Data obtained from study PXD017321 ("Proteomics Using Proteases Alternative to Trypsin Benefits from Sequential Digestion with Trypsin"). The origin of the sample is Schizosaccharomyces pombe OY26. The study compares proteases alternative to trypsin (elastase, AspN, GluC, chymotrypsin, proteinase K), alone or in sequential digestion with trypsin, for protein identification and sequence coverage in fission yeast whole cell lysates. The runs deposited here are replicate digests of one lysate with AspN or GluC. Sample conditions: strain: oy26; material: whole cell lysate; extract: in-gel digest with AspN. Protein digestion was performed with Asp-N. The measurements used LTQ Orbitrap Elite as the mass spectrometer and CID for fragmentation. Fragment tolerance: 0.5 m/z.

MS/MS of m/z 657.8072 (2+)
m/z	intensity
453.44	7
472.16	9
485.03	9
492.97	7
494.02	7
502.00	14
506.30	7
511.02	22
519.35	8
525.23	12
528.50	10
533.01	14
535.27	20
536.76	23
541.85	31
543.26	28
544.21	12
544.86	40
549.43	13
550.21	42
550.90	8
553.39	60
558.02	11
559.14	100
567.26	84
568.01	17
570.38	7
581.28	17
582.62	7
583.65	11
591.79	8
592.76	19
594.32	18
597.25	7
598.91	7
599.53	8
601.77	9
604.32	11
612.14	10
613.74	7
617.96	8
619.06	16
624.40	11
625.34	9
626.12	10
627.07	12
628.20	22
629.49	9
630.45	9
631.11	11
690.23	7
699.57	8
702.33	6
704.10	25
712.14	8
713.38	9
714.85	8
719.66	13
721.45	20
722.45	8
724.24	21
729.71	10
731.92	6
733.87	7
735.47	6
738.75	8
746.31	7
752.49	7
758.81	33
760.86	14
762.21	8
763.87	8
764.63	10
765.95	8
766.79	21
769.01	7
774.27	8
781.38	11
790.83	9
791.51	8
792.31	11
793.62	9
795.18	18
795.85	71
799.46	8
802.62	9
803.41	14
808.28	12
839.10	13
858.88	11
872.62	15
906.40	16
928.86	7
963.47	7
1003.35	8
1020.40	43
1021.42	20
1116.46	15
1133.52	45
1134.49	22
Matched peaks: 624.40 -> y6 | 721.45 -> y7 | 594.32 -> b5 | 792.31 -> b7 | 906.40 -> b8 | 963.47 -> b9 | 1020.40 -> b10 | 1133.52 -> b11 | 567.26 -> b11^2+ | 506.30 -> y5-17 | 774.27 -> b7-18 | 722.45 -> y7 13C | 1021.42 -> b10 13C | 1134.49 -> b11 13C
Leading candidate: DNLNHPTNGGLY [99%]
Modified residues: none
Molecular formula: C56H83N17O20
Calculated monoisotopic mass: 1313.6000 Da
Error: -0.1 ppm
Share of listed intensity explained: 20%
Bonds covered: 7 of 11
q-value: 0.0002
From protein: DNA-directed RNA polymerase I subunit rpa1 (rpa1, P15398)
Location: 39-50
Organism: Schizosaccharomyces pombe